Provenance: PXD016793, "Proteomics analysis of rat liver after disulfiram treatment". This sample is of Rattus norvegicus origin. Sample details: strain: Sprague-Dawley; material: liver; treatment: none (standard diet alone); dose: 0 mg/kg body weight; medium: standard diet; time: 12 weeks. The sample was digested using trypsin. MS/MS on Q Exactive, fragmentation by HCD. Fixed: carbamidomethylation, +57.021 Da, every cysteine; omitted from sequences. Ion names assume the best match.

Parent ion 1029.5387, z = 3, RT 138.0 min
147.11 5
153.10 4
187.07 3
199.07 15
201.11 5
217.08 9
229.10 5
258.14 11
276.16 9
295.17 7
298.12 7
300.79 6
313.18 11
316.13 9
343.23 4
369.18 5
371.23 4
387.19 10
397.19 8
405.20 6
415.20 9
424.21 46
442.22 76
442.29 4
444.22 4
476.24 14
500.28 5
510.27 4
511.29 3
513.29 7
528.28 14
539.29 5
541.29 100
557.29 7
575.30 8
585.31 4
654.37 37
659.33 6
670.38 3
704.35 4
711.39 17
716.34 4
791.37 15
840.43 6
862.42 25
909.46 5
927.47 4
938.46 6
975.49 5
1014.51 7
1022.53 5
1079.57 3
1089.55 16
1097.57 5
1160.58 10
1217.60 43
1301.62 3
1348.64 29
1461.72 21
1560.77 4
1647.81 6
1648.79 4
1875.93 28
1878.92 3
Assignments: 147.11 y1+; 276.16 y2+; 405.20 y3+; 476.24 y4+; 575.30 y5+; 704.35 y6+; 791.37 y7+; 862.42 y8+; 975.49 y9+; 1089.55 y10+; 1160.58 y11+; 1217.60 y12+; 1348.64 y13+; 1461.72 y14+; 1647.81 y16+; 1875.93 y18+; 938.46 y18++; 258.14 y2-H2O+; 387.19 y3-H2O+; 557.29 y5-H2O+; 1014.51 y20-H2O++; 298.12 int PMS-H2O; 316.13 int PMS; 371.23 int SLGI; 415.20 int PMSV; 528.28 int PMSVL; 659.33 int PMSVLM
Proposed sequence: LISEVIGESLGIPMSVLMGANIASEVAEEK
Confidence in the match: very strong, 99%
Chemical formula: C134H228N32O46S2
Theoretical neutral mass: 3085.5927 Da
Protein match: Glycerol-3-phosphate dehydrogenase [NAD(+)], cytoplasmic (Gpd1, O35077)
Protein positions: 131-160
Protein's organism: Rattus norvegicus
Precursor neutral mass: 3085.594 Da